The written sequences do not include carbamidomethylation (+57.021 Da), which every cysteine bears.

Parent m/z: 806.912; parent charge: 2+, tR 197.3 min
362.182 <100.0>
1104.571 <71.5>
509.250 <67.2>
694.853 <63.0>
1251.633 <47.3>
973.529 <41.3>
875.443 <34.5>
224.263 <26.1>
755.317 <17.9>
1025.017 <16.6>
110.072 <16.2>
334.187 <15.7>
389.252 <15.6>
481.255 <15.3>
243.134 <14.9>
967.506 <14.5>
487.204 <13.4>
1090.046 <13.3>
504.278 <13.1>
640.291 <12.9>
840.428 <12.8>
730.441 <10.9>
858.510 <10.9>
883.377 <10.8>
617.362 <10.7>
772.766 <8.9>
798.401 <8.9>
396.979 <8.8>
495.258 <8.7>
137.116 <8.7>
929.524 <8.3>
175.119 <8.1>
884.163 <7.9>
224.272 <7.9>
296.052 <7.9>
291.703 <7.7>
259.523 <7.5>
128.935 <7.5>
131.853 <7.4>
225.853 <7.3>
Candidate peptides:
#1 (pyro)-QLHFMDQLLDTIR | 99%
Mods: cyclisation to pyroglutamate on the N-terminus; Molecular formula: C72H113N19O21S; Theoretical neutral mass: 1611.8079 Da; Explained intensity: 69%; Bonds covered: 10 of 12; Order taken from the database: Q1-L2, T11-I12
Fragment matches: 175.119 [y1 +R], 389.252 [y3 +TI], 504.278 [y4 +D], 617.362 [y5 +L], 730.441 [y6 +L], 858.510 [y7 +Q], 973.529 [y8 +D], 1104.571 [y9 +M], 1251.633 [y10 +F], 694.853 [y11^2 +H], 362.182 [b3 +(pyro)-QLH], 509.250 [b4 +F], 640.291 [b5 +M], 755.317 [b6 +D], 883.377 [b7 +Q], 334.187 [a3], 481.255 [a4], 798.401 [parent-17^2], 110.072 [Imm-H]

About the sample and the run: Sample origin: Homo sapiens. Experimental condition: material: cells; strain: 143B.TK- and its rho0 derivative (mixed); method: SILAC labelling, Q Exactive; silac mix: rho0 cells versus parental 143B.TK- cells. The digesting enzyme was trypsin. Fragment ions were generated by HCD.